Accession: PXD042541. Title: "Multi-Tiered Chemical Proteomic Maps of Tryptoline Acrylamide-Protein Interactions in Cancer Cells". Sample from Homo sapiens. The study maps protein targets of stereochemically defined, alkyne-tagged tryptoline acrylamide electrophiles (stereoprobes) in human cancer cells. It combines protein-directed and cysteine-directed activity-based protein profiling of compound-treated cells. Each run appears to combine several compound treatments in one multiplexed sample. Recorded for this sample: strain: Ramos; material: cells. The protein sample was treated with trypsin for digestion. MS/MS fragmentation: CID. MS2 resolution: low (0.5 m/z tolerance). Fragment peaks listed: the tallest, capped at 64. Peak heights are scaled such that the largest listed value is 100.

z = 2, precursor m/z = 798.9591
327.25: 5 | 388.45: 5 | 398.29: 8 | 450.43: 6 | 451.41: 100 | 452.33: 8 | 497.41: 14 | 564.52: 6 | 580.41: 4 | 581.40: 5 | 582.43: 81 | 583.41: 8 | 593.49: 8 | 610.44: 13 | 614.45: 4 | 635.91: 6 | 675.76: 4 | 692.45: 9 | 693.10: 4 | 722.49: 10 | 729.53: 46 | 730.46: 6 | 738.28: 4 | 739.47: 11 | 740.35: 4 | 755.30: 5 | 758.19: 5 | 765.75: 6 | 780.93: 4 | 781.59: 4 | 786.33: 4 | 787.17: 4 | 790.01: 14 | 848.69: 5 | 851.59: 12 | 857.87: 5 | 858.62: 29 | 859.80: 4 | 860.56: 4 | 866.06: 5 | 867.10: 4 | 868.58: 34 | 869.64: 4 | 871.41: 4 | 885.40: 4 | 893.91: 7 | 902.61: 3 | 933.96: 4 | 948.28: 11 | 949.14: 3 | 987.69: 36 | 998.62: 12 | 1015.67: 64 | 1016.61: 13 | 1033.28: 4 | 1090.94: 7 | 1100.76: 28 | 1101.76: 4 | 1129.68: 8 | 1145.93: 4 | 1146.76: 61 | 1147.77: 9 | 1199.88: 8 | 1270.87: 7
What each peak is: 327.25 b3; 398.29 b4; 451.41 y1; 452.33 y1 iso1; 497.41 b5; 564.52 y2-H2O; 582.43 y2; 583.41 y2 iso1; 593.49 b6-NH3; 610.44 b6; 635.91 y8++; 692.45 y9++; 722.49 b7-NH3; 729.53 y3; 730.46 y3 iso1; 739.47 b7; 740.35 b7 iso1; 790.01 precursor-H2O++; 851.59 b8-NH3; 858.62 y4; 859.80 y4 iso1; 868.58 b8; 869.64 b8 iso1; 987.69 y5; 998.62 b9-NH3; 1015.67 b9; 1016.61 b9 iso1; 1100.76 y6; 1101.76 y6 iso1; 1129.68 b10-NH3; 1146.76 b10; 1147.77 b10 iso1; 1199.88 y7; 1270.87 y8
Sequence: NVIAVLEEFMK(tmtpro)
Posterior probability: 0.99
Not ruled out: none
Mods: a TMTpro tag on K11 | Molecular formula: C67[13C]7H122N14[15N]2O20S | Calculated mass: 1595.8918 Da | Precursor mass error: +7.4 ppm | Protein: Protein Njmu-R1 (C17orf75, Q9HAS0) | Location: 379-389 | Neutral mass: 1595.904 Da | Residues the ladder does not order: N1-V2